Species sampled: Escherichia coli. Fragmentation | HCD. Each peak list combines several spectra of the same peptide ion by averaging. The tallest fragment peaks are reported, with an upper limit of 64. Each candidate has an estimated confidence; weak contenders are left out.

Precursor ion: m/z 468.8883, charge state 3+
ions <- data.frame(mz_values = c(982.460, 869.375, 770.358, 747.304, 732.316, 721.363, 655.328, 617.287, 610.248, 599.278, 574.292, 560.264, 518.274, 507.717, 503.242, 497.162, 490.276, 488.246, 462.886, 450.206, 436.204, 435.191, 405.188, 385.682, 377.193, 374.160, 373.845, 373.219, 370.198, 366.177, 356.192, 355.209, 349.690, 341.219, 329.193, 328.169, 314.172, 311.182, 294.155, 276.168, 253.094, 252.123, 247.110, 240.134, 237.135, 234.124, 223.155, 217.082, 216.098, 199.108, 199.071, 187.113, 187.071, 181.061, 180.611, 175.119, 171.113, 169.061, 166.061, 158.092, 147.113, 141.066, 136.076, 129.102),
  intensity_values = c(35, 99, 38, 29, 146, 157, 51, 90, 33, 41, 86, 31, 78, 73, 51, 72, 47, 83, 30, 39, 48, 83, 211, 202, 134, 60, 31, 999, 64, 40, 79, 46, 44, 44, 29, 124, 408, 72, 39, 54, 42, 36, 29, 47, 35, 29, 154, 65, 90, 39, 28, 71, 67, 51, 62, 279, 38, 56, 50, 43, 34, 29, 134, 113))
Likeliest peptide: EGVHLHDEDPTR (0.99)
Ions assigned:
373.219 y3
175.119 y1
405.188 b4-H2O
385.682 b7-H2O^2
732.316 y6
328.169 b6-H2O^2
869.375 y7
617.287 y5
488.246 y4
435.191 y7^2
356.192 y3-NH3
518.274 b5-H2O
507.717 b9-H2O^2
497.162 int. HDED
187.113 y3^2
187.071 b2
169.061 b2-H2O
276.168 y2
503.242 int. HLHD
655.328 b6-H2O
355.209 y3-H2O
158.092 y1-NH3
253.094 int. HD
599.278 y5-H2O
366.177 int. LHD
450.206 b8-H2O^2
199.108 int. PT
294.155 int. GVH
770.358 b7-H2O
171.113 int. PT-CO
982.460 y8
237.135 int. VH
373.845 y9^3
560.264 y9^2
462.886 precursor-H2O^3